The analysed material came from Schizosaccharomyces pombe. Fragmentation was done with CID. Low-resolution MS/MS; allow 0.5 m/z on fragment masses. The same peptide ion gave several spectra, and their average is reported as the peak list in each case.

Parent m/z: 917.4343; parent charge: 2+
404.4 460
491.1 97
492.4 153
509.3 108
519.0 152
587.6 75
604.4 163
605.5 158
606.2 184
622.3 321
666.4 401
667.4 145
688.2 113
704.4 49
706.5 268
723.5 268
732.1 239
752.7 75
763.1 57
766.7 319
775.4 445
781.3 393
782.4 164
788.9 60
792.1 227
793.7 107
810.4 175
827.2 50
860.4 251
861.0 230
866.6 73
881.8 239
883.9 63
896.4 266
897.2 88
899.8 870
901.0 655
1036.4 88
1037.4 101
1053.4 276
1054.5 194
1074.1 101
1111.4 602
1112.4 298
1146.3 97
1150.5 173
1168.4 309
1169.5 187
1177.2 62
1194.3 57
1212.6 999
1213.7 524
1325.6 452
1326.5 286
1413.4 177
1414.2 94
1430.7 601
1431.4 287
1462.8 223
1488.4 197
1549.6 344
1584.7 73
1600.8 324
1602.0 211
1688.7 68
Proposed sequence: NGISHLTSQDDFDGISK
Certainty: 99%
Modifications: none
Theoretical neutral mass: 1832.8541 Da
Protein: Acetyl-CoA carboxylase (cut6, P78820)
Position in protein: 1827-1843
Peak identities: 404.4 = y4 | 666.4 = y6 | 781.3 = y7 | 896.4 = y8 | 1111.4 = y10 | 1212.6 = y11 | 1325.6 = y12 | 1462.8 = y13 | 732.1 = y13^2 | 1549.6 = y14 | 775.4 = y14^2 | 860.4 = y16^2 | 509.3 = b5 | 622.3 = b6 | 723.5 = b7 | 810.4 = b8 | 1053.4 = b10 | 1168.4 = b11 | 1430.7 = b13 | 1600.8 = b15 | 1194.3 = y11-H2O | 491.1 = b5-H2O | 492.4 = b5-NH3 | 604.4 = b6-H2O | 706.5 = b7-NH3 | 1036.4 = b10-NH3 | 1150.5 = b11-H2O | 667.4 = y6 isotope | 782.4 = y7 isotope | 1054.5 = b10 isotope | 1112.4 = y10 isotope | 1169.5 = b11 isotope | 1213.7 = y11 isotope | 1326.5 = y12 isotope | 1602.0 = b15 isotope